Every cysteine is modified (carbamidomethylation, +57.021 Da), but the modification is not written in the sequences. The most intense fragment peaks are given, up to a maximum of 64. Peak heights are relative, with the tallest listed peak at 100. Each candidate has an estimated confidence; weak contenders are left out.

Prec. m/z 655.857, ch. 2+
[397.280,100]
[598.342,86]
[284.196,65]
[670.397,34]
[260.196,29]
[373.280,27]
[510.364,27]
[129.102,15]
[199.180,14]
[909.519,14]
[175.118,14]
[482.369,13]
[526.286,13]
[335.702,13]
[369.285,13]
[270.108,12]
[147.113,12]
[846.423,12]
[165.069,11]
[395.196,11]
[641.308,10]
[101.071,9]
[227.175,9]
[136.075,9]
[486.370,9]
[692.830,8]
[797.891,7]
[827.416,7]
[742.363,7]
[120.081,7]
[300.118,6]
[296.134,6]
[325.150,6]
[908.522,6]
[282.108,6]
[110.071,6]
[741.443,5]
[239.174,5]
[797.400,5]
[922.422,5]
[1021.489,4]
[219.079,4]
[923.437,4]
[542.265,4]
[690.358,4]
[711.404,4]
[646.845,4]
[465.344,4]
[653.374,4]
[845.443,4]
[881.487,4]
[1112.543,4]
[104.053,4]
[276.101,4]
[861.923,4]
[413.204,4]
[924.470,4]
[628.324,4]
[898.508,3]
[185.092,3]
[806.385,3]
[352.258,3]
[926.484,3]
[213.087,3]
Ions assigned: 175.118 is y1, 670.397 is y5, 335.702 is y5(2+), 898.508 is y7, 598.342 is y10(2+), 213.087 is b2, 300.118 is b3, 413.204 is b4, 526.286 is b5, 641.308 is b6, 653.374 is y5-NH3, 881.487 is y7-NH3, 282.108 is b3-H2O, 185.092 is a2, 646.845 is precursor-H2O(2+)
Candidates: {"DPSILDPEIRR": "very strong, 99%"}
Modified residues: none | Share of listed intensity explained: 27% | Bonds covered: 7 of 10 | Measured neutral mass: 1309.699 Da | Order taken from the database: P7-R10

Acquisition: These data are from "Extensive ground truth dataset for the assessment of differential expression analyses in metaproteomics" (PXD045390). The digestion used trypsin. Tandem mass spectra were obtained on Orbitrap Exploris 480 by means of HCD fragmentation.